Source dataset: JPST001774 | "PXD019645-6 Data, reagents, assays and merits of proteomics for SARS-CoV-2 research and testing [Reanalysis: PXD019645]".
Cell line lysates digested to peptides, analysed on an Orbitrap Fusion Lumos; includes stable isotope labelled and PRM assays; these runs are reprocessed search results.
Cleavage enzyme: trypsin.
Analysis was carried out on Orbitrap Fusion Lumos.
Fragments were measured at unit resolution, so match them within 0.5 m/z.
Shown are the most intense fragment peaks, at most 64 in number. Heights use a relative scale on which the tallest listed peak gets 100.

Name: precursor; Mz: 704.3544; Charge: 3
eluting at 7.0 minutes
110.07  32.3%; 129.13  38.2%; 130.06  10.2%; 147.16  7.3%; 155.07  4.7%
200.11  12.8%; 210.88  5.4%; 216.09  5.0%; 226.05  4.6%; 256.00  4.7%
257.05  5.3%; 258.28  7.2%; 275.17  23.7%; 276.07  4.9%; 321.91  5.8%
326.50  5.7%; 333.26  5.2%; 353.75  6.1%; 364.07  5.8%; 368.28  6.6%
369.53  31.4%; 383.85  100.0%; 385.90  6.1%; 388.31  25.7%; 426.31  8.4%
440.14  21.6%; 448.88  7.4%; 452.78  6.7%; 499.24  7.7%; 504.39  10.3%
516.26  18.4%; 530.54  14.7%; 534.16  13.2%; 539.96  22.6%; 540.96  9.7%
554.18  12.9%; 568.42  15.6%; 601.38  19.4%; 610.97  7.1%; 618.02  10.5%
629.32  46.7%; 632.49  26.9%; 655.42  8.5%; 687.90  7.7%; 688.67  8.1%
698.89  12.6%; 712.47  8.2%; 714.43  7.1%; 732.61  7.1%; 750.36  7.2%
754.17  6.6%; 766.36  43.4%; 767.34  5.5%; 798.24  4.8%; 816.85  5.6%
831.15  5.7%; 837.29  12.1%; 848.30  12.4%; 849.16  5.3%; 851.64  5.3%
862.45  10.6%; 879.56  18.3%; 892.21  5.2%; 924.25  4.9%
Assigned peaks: [(383.85, "b_6++"), (629.32, "b_5+"), (766.36, "b_6+"), (129.13, "y_1-H2O+"), (110.07, "H immonium"), (632.49, "b_11++"), (388.31, "y_4+"), (275.17, "y_3+"), (539.96, "b_9++"), (440.14, "b_7++"), (601.38, "a_5+"), (516.26, "y_5+"), (879.56, "b_7+"), (568.42, "b_10++"), (200.11, "y_2-H2O+ or b_3-H2O++"), (848.30, "y_8+"), (862.45, "b_15++ or b_7-NH3+"), (504.39, "b_8++"), (712.47, "b_12++"), (499.24, "y_5-NH3+"), (147.16, "y_1+"), (767.34, "b_6+ M+1"), (849.16, "y_8+ M+1")]
Top hit: MREIVHIQAGQC[Carbamidomethyl]GDQIGAK - very strong
Monoisotopic mass: 2110.0412 Da | Precursor error: +0.1 ppm | Matched intensity: 62% | Bond coverage: 12 of 18 | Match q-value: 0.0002 | Observed mass: 2110.041 Da | Stretches of unproven order: M1-V5, G13-D14, G17-A18